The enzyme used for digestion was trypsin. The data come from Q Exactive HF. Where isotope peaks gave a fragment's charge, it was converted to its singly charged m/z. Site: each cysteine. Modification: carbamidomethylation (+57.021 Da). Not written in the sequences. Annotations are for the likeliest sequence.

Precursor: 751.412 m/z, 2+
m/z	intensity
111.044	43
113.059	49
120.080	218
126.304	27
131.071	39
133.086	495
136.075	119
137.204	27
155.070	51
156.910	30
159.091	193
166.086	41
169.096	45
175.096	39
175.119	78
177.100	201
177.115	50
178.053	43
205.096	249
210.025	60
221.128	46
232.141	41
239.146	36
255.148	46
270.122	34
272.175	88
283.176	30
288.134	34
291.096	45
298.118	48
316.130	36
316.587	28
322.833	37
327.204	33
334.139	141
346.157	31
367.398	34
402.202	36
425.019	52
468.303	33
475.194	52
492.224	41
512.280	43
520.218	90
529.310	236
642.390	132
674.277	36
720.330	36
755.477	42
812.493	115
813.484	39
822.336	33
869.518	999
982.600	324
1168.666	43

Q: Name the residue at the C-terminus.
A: Arginine (R).

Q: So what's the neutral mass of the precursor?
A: Result 1500.809 Da; calc: (m/z − 1.00728) × 2.

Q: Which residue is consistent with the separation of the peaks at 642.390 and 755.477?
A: The peaks are 113.087 apart, matching leucine or isoleucine (L/I) with residue mass 113.084.

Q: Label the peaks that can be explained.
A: 175.12: y1; 232.14: y2; 529.31: y5; 642.39: y6; 755.48: y7; 812.49: y8; 869.52: y9; 982.60: y10; 205.10: b2; 334.14: b3; 520.22: b4; 512.28: y5-NH3; 316.13: b3-H2O; 177.10: a2; 492.22: a4; 120.08: imm F; 159.09: imm W

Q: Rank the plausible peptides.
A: GFEWIGGILPSIGR (secure, 99%)